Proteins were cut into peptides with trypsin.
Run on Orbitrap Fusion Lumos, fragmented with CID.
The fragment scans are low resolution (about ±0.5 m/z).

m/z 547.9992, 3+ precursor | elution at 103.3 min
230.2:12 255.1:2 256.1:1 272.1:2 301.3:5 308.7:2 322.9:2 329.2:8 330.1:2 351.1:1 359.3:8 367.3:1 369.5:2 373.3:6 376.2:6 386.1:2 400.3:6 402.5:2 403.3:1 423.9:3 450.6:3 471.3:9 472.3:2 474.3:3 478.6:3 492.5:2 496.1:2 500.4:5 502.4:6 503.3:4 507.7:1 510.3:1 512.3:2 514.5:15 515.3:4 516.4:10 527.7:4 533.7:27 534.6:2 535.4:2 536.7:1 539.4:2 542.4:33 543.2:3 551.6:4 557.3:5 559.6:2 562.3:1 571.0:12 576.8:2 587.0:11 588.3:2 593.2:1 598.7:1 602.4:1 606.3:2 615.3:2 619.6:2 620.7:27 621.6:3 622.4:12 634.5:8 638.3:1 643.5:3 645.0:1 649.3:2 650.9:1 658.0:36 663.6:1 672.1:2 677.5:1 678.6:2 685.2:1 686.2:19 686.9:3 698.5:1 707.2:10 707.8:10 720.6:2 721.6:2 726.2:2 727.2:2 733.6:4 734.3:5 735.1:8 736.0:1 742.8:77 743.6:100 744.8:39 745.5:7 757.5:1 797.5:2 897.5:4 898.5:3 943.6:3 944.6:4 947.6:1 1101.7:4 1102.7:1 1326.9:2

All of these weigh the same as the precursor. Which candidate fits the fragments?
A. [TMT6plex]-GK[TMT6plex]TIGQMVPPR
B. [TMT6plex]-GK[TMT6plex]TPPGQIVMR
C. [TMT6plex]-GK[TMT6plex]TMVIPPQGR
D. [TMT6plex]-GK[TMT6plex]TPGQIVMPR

Answer: D
A count of matched b and y ions gives 11 for A, 8 for B, 7 for C and 17 for D.

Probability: 0.99
Fragment ions: 502.4 = y4; 615.3 = y5 +I; 743.6 = y6 +Q; 897.5 = y8 +PG; 678.6 = y10++ +K[TMT6plex]T; 373.3 = b3++ +[TMT6plex]-GK[TMT6plex]T; 450.6 = b5++ +PG; 514.5 = b6++ +Q; 571.0 = b7++ +I; 620.7 = b8++ +V; 686.2 = b9++ +M; 255.1 = y2-NH3; 542.4 = precursor-H2O+++; 744.8 = y6 13C